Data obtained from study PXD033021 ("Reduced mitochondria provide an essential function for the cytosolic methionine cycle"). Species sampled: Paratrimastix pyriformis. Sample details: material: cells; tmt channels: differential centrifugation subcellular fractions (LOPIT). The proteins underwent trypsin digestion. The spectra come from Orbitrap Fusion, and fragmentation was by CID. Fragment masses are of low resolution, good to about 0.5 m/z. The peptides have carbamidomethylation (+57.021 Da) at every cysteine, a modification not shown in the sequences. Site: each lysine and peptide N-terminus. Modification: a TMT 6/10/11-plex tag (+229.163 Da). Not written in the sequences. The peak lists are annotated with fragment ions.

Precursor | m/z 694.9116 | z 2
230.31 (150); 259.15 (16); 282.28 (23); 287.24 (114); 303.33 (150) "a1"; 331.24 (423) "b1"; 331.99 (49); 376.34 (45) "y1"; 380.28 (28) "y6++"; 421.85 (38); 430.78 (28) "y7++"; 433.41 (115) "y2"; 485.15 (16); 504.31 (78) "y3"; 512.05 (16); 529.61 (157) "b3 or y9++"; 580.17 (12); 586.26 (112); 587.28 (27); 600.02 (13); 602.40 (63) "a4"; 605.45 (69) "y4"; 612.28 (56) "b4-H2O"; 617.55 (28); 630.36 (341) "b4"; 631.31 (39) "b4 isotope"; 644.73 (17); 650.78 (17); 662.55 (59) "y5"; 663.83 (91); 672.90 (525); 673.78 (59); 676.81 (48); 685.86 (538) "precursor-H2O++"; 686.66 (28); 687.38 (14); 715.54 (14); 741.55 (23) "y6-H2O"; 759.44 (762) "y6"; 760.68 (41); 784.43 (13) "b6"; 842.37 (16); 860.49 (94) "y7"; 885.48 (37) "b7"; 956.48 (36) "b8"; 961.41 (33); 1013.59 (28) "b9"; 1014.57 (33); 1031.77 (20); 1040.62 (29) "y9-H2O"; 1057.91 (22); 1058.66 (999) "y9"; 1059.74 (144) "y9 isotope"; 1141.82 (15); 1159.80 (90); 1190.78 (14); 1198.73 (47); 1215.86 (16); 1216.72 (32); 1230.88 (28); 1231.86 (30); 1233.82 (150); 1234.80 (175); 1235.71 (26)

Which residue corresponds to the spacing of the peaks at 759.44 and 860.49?
The gap equals 101.05 and corresponds to threonine (T), which has a residue mass of 101.05.

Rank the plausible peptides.
TPTTPGTAGK
Est. probability: 0.99

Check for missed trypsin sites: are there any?
No missed sites.

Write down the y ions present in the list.
y1, y2, y3, y4, y5, y6, y7 and y9.

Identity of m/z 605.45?
m/z 605.45 = y4; the last 4 residues (TAGK), charge 1+.

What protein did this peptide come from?
U3 small nucleolar RNA-interacting protein 2 (PAPYR_4354, A0ABQ8UQ03), residues 556 to 565.